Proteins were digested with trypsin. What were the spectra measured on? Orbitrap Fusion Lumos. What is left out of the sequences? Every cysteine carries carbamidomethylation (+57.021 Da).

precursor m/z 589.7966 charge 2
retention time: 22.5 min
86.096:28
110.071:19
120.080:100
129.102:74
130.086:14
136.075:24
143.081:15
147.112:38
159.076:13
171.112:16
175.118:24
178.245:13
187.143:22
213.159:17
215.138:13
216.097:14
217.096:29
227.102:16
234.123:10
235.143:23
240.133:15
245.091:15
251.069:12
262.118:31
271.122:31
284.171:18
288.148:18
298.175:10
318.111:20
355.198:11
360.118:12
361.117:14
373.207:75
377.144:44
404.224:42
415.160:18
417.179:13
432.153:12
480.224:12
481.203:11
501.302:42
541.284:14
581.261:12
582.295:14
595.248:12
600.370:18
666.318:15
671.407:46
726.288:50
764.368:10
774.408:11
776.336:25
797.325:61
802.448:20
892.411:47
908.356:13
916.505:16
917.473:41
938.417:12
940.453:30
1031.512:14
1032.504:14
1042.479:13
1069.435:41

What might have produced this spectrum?
FNDMAVKPEK
Confidence: 99%
Lower-ranked matches: none

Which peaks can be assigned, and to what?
{"120.080": "imm(F)", "129.102": "y1-H2O", "130.086": "y1-NH3", "147.112": "y1", "234.123": "a2", "245.091": "b2-NH3", "262.118": "b2", "318.111": "internal-DMA", "355.198": "y3-H2O", "360.118": "b3-NH3", "361.117": "internal-NDM", "373.207": "y3", "377.144": "b3", "417.179": "internal-DMAV", "432.153": "internal-NDMA", "501.302": "y4", "600.370": "y5", "671.407": "y6", "802.448": "y7", "917.473": "y8", "1031.512": "y9"}
Likely interfering peptide: MRPEFDTQR/2 at m/z 590.28, with y1 175.118, b2 288.148, y3 404.224, y5 666.318, b6 776.336, y7 892.411